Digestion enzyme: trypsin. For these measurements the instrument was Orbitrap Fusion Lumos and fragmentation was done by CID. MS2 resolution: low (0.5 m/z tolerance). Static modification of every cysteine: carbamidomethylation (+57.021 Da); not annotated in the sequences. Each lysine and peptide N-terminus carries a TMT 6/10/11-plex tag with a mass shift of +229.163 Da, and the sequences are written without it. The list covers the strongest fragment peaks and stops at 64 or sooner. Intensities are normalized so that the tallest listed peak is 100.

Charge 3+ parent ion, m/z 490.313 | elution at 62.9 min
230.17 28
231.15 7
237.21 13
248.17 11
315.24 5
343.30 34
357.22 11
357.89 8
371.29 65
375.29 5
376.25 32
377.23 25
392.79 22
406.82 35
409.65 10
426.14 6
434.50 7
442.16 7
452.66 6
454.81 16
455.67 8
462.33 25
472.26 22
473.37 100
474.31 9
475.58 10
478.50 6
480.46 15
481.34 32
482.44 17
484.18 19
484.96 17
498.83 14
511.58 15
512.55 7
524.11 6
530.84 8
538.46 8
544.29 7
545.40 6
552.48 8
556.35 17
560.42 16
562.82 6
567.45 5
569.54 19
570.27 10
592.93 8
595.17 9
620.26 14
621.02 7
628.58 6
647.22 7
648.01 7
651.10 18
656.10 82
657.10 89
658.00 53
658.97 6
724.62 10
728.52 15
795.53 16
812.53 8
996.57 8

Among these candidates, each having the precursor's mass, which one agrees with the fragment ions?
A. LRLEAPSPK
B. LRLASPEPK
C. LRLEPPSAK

A
Matched b and y ions by option: 13 for A, 7 for B and 5 for C.

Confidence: 99%
Annotated peaks:
- 376.25: y1+
- 473.37: y2+
- 237.21: y2++
- 560.42: y3+
- 728.52: y5+
- 343.30: b1+
- 371.29: b4++
- 812.53: b5+
- 406.82: b5++
- 996.57: b7+
- 498.83: b7++
- 481.34: b2-H2O+
- 795.53: b5-NH3+
- 538.46: b8-H2O++
- 315.24: a1+
- 474.31: y2+ isotope